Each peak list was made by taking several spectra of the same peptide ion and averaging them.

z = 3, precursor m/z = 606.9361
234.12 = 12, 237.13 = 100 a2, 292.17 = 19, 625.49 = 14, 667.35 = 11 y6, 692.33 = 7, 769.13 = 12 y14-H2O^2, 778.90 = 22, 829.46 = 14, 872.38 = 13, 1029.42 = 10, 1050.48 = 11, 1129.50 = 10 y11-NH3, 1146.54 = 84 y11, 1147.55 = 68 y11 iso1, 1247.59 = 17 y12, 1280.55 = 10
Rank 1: YTFC(+57.02)TPGHMGGTAYQK, probability 0.60; else something else, probability 0.40

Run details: Species sampled: Escherichia coli. The fragments were produced by HCD. Low-resolution MS/MS; allow 0.5 m/z on fragment masses.